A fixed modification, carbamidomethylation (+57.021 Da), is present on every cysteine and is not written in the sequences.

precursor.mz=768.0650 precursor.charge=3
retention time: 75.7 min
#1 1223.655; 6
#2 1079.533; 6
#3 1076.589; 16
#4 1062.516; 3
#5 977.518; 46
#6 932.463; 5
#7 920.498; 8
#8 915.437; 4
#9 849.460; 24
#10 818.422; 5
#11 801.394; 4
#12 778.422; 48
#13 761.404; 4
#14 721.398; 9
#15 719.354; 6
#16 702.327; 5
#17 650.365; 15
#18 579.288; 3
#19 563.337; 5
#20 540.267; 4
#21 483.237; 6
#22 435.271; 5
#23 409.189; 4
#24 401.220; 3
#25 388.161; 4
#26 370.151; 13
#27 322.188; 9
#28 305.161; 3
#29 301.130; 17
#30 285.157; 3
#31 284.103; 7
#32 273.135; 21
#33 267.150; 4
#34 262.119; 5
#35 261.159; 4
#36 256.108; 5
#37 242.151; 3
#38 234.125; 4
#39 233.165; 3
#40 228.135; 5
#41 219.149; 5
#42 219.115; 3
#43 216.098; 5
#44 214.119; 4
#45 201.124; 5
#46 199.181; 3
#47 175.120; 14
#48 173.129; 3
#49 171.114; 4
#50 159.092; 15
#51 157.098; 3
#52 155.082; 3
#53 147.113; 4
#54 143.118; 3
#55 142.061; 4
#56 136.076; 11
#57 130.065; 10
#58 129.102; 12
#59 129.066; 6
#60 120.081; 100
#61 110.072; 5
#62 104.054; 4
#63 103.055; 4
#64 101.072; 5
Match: NWSLFAVNFFVGAAGASQLFR
Estimated probability: 99%
Modified residues: none
Chemical formula: C110H156N28O27
Calculated monoisotopic mass: 2301.1695 Da
Matched intensity: 88%
Backbone bonds with an ion: 17 of 20
Protein's organism: Homo sapiens
Order taken from the database: N1-W2, L4-A6
Assigned peaks: 175.120 = y(1)+ +R, 322.188 = y(2)+ +F, 435.271 = y(3)+ +L, 563.337 = y(4)+ +Q, 650.365 = y(5)+ +S, 721.398 = y(6)+ +A, 778.422 = y(7)+ +G, 849.460 = y(8)+ +A, 920.498 = y(9)+ +A, 977.518 = y(10)+ +G, 1076.589 = y(11)+ +V, 1223.655 = y(12)+ +F, 301.130 = b(2)+ +NW, 388.161 = b(3)+ +S, 719.354 = b(6)+ +LFA, 818.422 = b(7)+ +V, 932.463 = b(8)+ +N, 1079.533 = b(9)+ +F, 305.161 = y(2)-NH3+, 284.103 = b(2)-NH3+, 370.151 = b(3)-H2O+, 483.237 = b(4)-H2O+, 702.327 = b(6)-NH3+, 801.394 = b(7)-NH3+, 915.437 = b(8)-NH3+, 1062.516 = b(9)-NH3+, 273.135 = a(2)+, 129.066 = int. GA, 129.102 = int. VG-CO, 143.118 = int. AV-CO, 157.098 = int. VG, 171.114 = int. AV, 173.129 = int. SL-CO, 201.124 = int. SL, 214.119 = int. VN, 216.098 = int. SQ, 219.115 = int. FA, 228.135 = int. VGA, 233.165 = int. LF-CO, 234.125 = int. NF-CO, 242.151 = int. QL, 261.159 = int. LF, 262.119 = int. NF, 285.157 = int. AVN, 409.189 = int. NFF, 101.072 = imm Q, 120.081 = imm F, 159.092 = imm W

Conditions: The origin of the sample is Homo sapiens. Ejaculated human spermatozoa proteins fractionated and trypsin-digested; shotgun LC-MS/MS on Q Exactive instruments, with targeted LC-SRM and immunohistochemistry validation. Recorded for this sample: material: ejaculated spermatozoa. Protease for the digest: trypsin. Spectra were acquired by HCD fragmentation.